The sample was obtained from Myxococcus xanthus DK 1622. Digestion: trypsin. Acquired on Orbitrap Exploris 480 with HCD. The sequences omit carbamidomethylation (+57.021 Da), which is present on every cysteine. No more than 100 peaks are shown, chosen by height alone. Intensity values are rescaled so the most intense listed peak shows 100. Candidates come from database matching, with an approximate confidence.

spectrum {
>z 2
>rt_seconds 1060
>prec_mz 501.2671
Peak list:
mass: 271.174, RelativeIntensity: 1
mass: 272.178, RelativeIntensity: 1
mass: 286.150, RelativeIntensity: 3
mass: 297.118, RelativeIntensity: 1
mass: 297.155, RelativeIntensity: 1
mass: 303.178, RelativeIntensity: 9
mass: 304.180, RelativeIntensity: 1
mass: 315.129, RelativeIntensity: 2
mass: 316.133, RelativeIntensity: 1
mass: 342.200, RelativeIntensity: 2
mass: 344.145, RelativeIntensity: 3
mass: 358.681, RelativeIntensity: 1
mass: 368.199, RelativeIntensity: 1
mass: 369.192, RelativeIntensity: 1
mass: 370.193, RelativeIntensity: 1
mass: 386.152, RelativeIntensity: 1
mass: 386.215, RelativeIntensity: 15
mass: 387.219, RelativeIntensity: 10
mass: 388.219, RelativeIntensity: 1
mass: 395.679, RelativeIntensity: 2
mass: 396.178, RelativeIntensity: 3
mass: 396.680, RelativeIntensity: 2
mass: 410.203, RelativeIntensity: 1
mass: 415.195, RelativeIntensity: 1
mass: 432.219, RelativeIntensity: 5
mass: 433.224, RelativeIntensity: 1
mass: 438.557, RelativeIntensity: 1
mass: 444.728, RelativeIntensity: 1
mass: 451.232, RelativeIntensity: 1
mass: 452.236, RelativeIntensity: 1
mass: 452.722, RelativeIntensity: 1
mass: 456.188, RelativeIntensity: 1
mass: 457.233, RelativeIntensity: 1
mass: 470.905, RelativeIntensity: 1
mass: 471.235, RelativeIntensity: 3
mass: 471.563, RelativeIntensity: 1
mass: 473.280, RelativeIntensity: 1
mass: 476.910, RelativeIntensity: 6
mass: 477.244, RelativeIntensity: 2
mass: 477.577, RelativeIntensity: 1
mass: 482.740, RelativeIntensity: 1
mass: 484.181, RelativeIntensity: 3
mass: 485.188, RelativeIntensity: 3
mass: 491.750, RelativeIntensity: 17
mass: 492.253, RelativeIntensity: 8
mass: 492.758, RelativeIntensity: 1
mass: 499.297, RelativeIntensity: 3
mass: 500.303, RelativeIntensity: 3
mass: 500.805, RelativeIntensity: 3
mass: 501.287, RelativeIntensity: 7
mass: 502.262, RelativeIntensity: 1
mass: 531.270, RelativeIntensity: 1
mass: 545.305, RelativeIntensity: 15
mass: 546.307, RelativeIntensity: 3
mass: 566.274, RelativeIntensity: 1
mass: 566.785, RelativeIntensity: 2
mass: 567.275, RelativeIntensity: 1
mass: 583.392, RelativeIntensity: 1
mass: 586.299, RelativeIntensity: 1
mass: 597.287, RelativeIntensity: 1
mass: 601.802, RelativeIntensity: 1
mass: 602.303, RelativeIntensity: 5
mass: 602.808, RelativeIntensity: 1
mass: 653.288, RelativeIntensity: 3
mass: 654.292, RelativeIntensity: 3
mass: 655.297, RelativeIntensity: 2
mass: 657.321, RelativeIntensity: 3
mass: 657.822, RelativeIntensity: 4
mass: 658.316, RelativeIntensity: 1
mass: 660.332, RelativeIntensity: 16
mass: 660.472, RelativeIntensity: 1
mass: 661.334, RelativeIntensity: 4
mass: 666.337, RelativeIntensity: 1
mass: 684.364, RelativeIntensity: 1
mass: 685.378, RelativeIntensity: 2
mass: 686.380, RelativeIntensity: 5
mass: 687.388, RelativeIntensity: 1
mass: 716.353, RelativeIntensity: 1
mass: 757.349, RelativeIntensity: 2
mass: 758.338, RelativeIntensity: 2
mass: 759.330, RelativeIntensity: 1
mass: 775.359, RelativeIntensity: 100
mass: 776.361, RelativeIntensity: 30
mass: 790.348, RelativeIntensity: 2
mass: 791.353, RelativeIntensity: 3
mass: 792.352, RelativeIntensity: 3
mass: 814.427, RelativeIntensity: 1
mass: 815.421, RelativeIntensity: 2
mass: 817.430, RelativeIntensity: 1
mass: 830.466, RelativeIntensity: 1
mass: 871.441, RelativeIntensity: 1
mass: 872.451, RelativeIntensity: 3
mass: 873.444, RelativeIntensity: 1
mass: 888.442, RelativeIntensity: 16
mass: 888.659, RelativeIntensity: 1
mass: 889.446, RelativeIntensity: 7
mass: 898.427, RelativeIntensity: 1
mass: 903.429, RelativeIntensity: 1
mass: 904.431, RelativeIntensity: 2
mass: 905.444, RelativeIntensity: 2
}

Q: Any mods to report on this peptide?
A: No modifications to list.

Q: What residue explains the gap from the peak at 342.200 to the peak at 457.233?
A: Difference 115.033, in line with aspartate (D) (residue mass 115.027).

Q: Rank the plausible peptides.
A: LIDDLEQR
Confidence in the match: 0.99

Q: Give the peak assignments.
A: 303.178 -> y2 +QR | 432.219 -> y3 +E | 545.305 -> y4 +L | 660.332 -> y5 +D | 775.359 -> y6 +D | 888.442 -> y7 +I | 444.728 -> y7++ | 342.200 -> b3 +LID | 457.233 -> b4 +D | 286.150 -> y2-NH3 | 415.195 -> y3-NH3 | 757.349 -> y6-H2O | 758.338 -> y6-NH3 | 344.145 -> internal IDD | 304.180 -> y2 isotope | 433.224 -> y3 isotope | 546.307 -> y4 isotope | 661.334 -> y5 isotope | 776.361 -> y6 isotope | 889.446 -> y7 isotope
Probably co-isolated: APQAAGVIHSDFER [z=3] - 297.155 -> b3 | 451.232 -> y3 | 653.288 -> y5 | 790.348 -> y6 | 903.429 -> y7